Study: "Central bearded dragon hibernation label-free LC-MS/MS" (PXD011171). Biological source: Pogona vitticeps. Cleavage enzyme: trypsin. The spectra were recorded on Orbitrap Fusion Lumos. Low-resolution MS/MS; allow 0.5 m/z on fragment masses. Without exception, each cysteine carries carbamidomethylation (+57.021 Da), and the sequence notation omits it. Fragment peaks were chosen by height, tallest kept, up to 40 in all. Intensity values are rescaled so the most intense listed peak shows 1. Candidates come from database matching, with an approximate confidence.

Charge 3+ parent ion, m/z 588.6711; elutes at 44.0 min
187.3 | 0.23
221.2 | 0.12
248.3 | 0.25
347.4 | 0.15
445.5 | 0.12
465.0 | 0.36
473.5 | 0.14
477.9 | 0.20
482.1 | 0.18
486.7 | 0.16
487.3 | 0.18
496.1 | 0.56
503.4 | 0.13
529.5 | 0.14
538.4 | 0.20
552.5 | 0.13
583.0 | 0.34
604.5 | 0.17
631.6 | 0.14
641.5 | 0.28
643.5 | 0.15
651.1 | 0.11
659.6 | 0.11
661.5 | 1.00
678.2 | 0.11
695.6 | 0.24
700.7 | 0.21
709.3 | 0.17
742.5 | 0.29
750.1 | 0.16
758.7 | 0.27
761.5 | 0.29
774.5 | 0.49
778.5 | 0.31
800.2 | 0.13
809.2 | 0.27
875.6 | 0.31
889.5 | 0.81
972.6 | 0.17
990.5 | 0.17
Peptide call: FTLREGGKTIGTGVVTK (confidence 99%)
Modifications: none | Formula: C78H134N22O24 | Calculated mass: 1762.9941 Da | Precursor mass error: -1.5 ppm | Matched intensity: 67% | From protein: Elongation factor Tu (TUFM, A0ABM5GSM8) | Taxon: Pogona vitticeps | Observed mass: 1762.991 Da | Order not shown by the fragments: L3-G7, G13-V14, T16-K17
Annotated peaks: [(661.5, "y7"), (889.5, "b8"), (496.1, "b9++"), (774.5, "y8"), (583.0, "prec-H2O+++"), (875.6, "y9"), (761.5, "b7"), (809.2, "y16++"), (758.7, "y15++"), (248.3, "y2"), (700.7, "b14-H2O++"), (709.3, "b14++"), (604.5, "y6"), (972.6, "b9-H2O"), (990.5, "b9"), (347.4, "y3"), (643.5, "y7-H2O"), (473.5, "b14+++"), (631.6, "b12++"), (503.4, "y5"), (552.5, "b10++"), (445.5, "b8++"), (221.2, "a2"), (651.1, "b13-H2O++")]